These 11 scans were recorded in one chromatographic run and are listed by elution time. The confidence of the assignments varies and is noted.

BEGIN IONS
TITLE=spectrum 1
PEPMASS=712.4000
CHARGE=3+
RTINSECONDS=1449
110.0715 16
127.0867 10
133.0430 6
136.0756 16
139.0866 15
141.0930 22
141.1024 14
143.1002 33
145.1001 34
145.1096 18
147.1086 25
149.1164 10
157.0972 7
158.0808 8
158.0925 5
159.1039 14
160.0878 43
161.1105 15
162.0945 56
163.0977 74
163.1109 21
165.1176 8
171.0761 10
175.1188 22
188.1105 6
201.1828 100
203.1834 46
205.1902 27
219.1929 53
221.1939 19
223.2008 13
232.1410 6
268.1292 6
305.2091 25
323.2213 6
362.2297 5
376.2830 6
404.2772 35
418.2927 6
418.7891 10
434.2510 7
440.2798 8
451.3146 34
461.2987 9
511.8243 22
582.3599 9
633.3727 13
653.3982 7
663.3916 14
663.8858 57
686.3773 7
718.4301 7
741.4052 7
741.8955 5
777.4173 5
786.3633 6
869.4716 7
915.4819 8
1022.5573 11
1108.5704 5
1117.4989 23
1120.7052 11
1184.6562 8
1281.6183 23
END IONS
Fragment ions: a(1) (376.2830), b(1) (404.2772), b(2)^2+ (418.7891), y(1) (451.3146), b(4)^2+ (511.8243), y(2) (582.3599), b(6)^2+ (633.3727), y(3) (653.3982), b(8)^2+ (741.4052), y(5) (869.4716), y(9)-NH3 (1281.6183)
Top hit: [+304.2054]-VK[+304.2054]ADQDSEAMK[+304.2054] as its M+1 isotope
Posterior probability: 85%

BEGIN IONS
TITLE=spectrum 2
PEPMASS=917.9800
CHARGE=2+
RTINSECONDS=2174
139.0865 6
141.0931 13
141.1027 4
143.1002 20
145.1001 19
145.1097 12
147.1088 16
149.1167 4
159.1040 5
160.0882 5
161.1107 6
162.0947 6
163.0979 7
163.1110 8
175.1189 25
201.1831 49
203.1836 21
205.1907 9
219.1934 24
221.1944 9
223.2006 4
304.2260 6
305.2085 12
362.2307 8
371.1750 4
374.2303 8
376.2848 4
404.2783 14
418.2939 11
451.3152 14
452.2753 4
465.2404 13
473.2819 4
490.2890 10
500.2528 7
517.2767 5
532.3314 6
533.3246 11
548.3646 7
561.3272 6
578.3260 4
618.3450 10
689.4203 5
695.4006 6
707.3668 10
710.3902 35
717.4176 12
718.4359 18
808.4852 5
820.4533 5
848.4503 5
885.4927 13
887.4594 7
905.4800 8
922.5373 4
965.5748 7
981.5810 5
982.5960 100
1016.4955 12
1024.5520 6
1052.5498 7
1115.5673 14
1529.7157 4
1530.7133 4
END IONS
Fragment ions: tag ion (305.2085), y(1) (451.3152), b(1) (465.2404), b(2) (578.3260), b(3) (707.3668), b(4) (820.4533)
Top hit: [+304.2054]-C[+57.0215]IELC[+57.0215]C[+57.0215]GSVK[+304.2054] as its M+1 isotope
Posterior probability: 60%

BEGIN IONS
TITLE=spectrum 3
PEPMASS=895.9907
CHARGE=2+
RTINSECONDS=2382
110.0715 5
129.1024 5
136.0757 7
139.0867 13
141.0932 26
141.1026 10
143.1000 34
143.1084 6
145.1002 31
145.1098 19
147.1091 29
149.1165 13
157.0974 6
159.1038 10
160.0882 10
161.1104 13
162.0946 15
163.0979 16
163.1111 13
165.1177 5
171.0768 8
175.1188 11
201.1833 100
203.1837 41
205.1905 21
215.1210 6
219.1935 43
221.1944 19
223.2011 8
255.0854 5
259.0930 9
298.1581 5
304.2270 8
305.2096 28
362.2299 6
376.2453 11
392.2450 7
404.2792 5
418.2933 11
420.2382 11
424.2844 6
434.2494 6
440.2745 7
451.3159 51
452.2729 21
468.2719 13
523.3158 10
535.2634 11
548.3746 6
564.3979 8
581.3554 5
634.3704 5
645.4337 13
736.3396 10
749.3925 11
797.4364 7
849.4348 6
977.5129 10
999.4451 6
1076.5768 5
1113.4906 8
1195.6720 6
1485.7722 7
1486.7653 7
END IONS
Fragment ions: tag ion (305.2096), a(1) (424.2844), y(1) (451.3159), b(1) (452.2729), b(2) (523.3158), y(2) (564.3979), b(7) (999.4451), b(8) (1113.4906)
Top hit: [+304.2054]-FASGGC[+57.0215]DNLIK[+304.2054] as its M+1 isotope
Posterior probability: 85%

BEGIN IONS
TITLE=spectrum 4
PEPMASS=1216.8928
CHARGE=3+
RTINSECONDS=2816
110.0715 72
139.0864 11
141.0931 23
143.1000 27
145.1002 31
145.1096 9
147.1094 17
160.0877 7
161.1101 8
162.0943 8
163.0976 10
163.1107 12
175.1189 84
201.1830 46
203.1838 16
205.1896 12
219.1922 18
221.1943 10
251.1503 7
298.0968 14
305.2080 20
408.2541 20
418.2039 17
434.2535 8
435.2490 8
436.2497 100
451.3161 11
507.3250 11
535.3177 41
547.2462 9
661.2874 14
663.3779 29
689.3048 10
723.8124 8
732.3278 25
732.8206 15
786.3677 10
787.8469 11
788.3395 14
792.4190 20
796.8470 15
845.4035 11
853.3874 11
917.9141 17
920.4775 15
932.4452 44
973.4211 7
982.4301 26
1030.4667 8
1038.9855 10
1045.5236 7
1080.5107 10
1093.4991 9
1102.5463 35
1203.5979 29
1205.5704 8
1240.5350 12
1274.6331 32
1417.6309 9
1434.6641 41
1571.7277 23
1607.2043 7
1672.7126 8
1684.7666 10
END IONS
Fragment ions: immonium H (110.0715), y(1) (175.1189), internal LH (251.1503), internal C[+57.0215]H (298.0968), a(1) (408.2541), y(3) (418.2039), b(1) (436.2497), a(2) (507.3250), b(2) (535.3177), y(4) (547.2462), y(5) (661.2874), b(3) (663.3779), b(8)^2+ (689.3048), b(9)-H2O^2+ (723.8124), y(6) (732.3278), b(9)^2+ (732.8206), y(14)^2+ (786.3677), b(10)-H2O^2+ (787.8469), b(10)-NH3^2+ (788.3395), b(4) (792.4190), b(10)^2+ (796.8470), y(7) (845.4035), b(11)^2+ (853.3874), b(12)^2+ (917.9141), b(5) (920.4775), y(8) (932.4452), b(13)-H2O^2+ (973.4211), b(13)^2+ (982.4301), b(14)-NH3^2+ (1030.4667), b(14)^2+ (1038.9855), y(9) (1045.5236), b(6) (1080.5107), y(10) (1102.5463), y(11) (1203.5979), b(7) (1240.5350), y(12) (1274.6331), y(13)-NH3 (1417.6309), y(13) (1434.6641), y(14) (1571.7277), b(25)-NH3^2+ (1607.2043)
Top hit: [+304.2054]-MVQEQC[+57.0215]C[+57.0215]HSQLEELHC[+57.0215]ATGISLANEQDR as its M+1 isotope
Posterior probability: 99%

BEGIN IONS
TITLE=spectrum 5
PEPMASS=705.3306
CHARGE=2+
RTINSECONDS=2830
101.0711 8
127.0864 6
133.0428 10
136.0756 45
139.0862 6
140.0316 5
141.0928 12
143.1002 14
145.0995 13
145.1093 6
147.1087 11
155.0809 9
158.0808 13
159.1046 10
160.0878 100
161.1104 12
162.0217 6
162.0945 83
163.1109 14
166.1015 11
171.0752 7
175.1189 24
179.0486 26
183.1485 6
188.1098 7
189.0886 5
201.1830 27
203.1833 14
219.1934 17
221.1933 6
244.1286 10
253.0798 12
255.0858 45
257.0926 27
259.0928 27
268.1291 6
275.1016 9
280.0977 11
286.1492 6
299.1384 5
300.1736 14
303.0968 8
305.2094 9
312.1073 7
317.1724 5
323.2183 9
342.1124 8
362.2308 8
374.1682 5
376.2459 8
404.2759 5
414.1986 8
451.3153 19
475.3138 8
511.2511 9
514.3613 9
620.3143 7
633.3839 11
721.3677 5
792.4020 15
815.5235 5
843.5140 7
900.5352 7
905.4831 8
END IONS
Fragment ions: immonium C(cam) (133.0428), immonium Y (136.0756), y(1) (179.0486), tag ion (305.2094), y(2) (342.1124), b(1) (376.2459), b(3) (620.3143), b(4) (721.3677), b(5) (792.4020), b(6) (905.4831)
Top hit: [+304.2054]-AEDTAIYYC[+57.0215]
Posterior probability: 45%
Close rivals: [+304.2054]-AEDTALYYC[+57.0215] - 45%
The sequence fits with Ile and with Leu.

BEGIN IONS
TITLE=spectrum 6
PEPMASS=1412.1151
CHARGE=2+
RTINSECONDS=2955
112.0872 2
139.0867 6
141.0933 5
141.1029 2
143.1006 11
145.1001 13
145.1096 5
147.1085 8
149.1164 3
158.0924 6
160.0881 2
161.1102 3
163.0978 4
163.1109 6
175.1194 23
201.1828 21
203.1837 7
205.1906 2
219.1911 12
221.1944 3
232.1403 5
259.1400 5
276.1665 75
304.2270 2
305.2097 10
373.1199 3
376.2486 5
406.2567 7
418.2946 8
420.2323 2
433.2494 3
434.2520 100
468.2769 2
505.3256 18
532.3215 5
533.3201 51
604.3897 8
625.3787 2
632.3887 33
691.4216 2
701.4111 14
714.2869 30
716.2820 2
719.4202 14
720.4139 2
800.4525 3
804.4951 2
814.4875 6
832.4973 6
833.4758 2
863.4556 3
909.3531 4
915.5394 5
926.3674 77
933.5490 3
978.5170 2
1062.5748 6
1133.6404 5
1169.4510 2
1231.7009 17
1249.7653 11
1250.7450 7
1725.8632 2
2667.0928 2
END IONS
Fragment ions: immonium R-NH3 (112.0872), y(1)-NH3 (158.0924), y(1) (175.1194), y(2)-NH3 (259.1400), y(2) (276.1665), tag ion (305.2097), a(1) (406.2567), b(1) (434.2520), a(2) (505.3256), b(2) (533.3201), a(3) (604.3897), b(3) (632.3887), b(4)-H2O (701.4111), y(5) (714.2869), b(4) (719.4202), b(5)-H2O (814.4875), b(5) (832.4973), y(7)-NH3 (909.3531), b(6)-H2O (915.5394), y(7) (926.3674), b(6) (933.5490), b(8) (1133.6404), y(10) (1169.4510)
Top hit: [+304.2054]-EVVSLTEAC[+57.0215]C[+57.0215]AEGADPDC[+57.0215]YDTR as its M+1 isotope
Posterior probability: 99%

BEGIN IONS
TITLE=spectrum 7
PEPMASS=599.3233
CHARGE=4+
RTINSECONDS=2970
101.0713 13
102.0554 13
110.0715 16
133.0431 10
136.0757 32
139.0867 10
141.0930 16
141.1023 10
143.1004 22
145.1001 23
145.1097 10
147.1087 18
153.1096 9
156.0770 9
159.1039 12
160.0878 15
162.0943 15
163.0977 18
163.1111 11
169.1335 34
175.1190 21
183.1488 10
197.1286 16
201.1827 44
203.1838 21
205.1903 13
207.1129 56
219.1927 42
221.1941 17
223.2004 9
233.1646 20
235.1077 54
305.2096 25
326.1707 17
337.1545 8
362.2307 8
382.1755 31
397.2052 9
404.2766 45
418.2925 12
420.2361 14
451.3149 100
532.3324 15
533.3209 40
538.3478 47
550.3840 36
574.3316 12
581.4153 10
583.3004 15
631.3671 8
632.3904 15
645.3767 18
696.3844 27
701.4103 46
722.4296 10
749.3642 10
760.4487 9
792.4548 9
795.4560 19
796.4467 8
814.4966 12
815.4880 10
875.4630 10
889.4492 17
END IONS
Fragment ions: immonium Q (101.0713), immonium E (102.0554), immonium C(cam) (133.0431), tag ion (305.2096), b(1) (404.2766), y(1) (451.3149), b(2) (533.3209), y(2) (550.3840), b(3) (632.3904), b(4) (760.4487), b(5) (875.4630)
Top hit: [+304.2054]-VQ[+0.9840]VQDNEGC[+57.0215]PVEALVK[+304.2054]
Posterior probability: 80%

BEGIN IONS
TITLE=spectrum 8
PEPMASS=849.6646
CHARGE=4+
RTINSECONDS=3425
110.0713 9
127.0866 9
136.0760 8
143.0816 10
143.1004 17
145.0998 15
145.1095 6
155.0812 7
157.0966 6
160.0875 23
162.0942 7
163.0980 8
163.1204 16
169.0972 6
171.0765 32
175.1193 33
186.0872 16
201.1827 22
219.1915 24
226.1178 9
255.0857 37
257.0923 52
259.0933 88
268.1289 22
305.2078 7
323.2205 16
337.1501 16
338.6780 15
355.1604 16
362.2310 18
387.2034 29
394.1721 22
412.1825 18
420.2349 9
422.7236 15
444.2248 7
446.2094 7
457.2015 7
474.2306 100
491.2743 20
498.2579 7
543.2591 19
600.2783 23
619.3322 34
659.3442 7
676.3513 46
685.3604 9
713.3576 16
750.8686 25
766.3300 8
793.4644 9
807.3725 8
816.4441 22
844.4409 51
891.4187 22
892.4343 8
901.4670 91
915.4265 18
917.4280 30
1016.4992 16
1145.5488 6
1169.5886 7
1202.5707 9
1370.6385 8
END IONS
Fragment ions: none made
Top hit: no peptide assigned

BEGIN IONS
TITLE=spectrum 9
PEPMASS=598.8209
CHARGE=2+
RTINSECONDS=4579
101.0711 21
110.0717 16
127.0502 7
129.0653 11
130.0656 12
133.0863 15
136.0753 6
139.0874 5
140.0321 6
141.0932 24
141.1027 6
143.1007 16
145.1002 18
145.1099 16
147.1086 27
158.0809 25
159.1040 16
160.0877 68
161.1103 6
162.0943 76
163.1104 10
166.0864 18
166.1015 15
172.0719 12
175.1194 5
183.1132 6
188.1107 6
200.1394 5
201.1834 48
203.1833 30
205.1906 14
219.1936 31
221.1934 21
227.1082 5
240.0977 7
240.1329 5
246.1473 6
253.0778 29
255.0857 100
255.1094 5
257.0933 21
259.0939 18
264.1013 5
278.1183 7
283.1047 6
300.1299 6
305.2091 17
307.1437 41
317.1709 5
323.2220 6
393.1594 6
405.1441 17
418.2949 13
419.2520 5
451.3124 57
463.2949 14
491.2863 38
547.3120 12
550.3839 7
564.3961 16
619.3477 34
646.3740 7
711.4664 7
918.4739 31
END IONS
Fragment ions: immonium Q (101.0711), y(1) (166.0864), a(1) (463.2949), b(1) (491.2863), b(2) (619.3477), b(5) (918.4739)
Top hit: [+304.2054]-WQQGNIF
Posterior probability: 30%

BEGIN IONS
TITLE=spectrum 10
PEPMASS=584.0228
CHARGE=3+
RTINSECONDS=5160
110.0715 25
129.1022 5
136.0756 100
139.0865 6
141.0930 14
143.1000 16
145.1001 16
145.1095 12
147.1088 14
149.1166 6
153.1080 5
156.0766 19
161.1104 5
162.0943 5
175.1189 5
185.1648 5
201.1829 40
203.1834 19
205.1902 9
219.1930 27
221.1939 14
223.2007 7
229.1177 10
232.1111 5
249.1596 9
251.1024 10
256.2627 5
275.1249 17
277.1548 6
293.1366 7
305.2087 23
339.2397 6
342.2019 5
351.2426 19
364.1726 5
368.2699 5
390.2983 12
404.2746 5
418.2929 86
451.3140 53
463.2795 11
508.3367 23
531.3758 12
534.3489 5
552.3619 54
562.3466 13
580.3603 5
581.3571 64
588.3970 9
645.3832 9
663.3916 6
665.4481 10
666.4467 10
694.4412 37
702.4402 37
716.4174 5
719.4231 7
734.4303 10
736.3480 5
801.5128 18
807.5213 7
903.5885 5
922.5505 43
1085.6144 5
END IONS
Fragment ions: immonium Y (136.0756), internal LD (229.1177), internal YI-CO (249.1596), internal YI (277.1548), tag ion (305.2087), internal ILD (342.2019), a(1) (390.2983), b(1) (418.2929), y(1) (451.3140), y(2)-H2O (534.3489), y(2) (552.3619), b(2) (581.3571), y(3) (665.4481), a(3) (666.4467), b(3) (694.4412), b(4) (807.5213), b(5) (922.5505), b(6) (1085.6144)
Top hit: [+304.2054]-IYILDYLTK[+304.2054]
Posterior probability: 99%

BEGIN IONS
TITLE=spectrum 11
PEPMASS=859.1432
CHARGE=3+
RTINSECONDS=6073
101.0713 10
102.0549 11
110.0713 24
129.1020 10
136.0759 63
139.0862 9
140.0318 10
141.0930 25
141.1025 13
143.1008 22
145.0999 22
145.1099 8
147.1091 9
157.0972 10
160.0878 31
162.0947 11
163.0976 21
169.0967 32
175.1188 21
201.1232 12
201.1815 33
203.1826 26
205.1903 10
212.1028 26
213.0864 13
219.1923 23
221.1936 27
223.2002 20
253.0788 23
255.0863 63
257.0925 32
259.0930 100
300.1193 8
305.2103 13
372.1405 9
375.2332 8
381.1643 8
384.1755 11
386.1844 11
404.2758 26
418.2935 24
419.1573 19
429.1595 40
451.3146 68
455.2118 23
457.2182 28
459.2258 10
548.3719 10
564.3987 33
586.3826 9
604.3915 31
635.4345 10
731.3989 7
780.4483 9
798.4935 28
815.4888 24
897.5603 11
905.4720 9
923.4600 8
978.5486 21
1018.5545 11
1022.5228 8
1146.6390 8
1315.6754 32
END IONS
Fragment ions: immonium Q (101.0713), immonium E (102.0549), immonium Y (136.0759), y(1) (175.1188), tag ion (305.2103), y(3) (375.2332), b(1) (404.2758), b(3)-H2O (586.3826), b(3) (604.3915), y(6) (731.3989), b(5) (815.4888), b(6) (978.5486), b(8) (1146.6390), y(12) (1315.6754)
Top hit: [+304.2054]-VSLPNYPAIPSDATLEVQSLR as its M+1 isotope
Posterior probability: 90%

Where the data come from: Source species: Homo sapiens. Sample details: material: uterosacral ligament connective tissue. Digestion: trypsin. Recorded on Q Exactive.